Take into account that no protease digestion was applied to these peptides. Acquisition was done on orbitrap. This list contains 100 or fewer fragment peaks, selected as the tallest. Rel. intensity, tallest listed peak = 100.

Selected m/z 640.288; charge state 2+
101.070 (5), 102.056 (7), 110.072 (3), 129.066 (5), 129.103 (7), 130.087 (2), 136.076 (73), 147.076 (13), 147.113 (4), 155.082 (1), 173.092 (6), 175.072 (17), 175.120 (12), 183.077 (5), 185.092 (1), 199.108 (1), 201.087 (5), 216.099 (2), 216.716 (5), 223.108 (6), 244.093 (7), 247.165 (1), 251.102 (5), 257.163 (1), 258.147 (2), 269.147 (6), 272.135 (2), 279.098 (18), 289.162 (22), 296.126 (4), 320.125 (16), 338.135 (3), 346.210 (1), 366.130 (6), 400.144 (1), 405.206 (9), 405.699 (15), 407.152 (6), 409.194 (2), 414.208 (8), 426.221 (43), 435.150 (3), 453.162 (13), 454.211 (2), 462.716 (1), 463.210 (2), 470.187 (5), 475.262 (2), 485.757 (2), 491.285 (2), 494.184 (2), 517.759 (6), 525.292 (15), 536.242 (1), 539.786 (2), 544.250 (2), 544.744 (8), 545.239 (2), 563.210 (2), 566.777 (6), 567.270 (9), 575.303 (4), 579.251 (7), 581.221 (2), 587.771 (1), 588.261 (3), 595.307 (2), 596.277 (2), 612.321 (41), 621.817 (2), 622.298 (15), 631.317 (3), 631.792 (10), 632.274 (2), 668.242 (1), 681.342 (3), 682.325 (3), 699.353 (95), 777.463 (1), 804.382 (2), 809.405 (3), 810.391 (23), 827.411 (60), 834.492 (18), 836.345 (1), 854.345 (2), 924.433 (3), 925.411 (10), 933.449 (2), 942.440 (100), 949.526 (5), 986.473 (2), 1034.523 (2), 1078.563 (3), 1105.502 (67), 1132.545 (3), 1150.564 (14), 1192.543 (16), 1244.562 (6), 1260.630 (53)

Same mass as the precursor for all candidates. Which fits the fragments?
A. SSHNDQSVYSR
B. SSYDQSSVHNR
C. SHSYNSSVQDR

B, peptide SSYDQSSVHNR. For the b and y ions, the match counts are 4 for A, 16 for B and 2 for C.

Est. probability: 0.99
Fragment matches: y1 = 175.120 | y2 = 289.162 | y3 = 426.221 | y4 = 525.292 | y5 = 612.321 | y6 = 699.353 | y7 = 827.411 | y7++ = 414.208 | y8 = 942.440 | y9 = 1105.502 | y10 = 1192.543 | b2 = 175.072 | b3 = 338.135 | b4 = 453.162 | b5 = 581.221 | b8 = 854.345 | y2-NH3 = 272.135 | y3-NH3 = 409.194 | y6-H2O = 681.342 | y6-NH3 = 682.325 | y7-H2O = 809.405 | y7-NH3 = 810.391 | y7-H2O++ = 405.206 | y7-NH3++ = 405.699 | y8-H2O = 924.433 | y8-NH3 = 925.411 | y8-H2O++ = 462.716 | y8-NH3++ = 463.210 | y9-H2O++ = 544.250 | y9-NH3++ = 544.744 | y10-H2O++ = 587.771 | y10-NH3++ = 588.261 | b3-H2O = 320.125 | b4-H2O = 435.150 | b5-H2O = 563.210 | b8-H2O = 836.345 | a2 = 147.076 | int QS = 216.099 | int SY-CO = 223.108 | int DQ = 244.093 | int SY = 251.102 | int YD = 279.098 | int SYD = 366.130 | Imm-Q = 101.070 | Imm-H = 110.072 | Imm-Y = 136.076
Probable co-eluting peptide: EAEDGFRKAQK, charge 2, m/z 639.83; its peaks: y1 = 147.113 | b2 = 201.087 | y3 = 346.210 | y7 = 834.492 | b8 = 933.449 | y8 = 949.526 | y9 = 1078.563 | b10 = 1132.545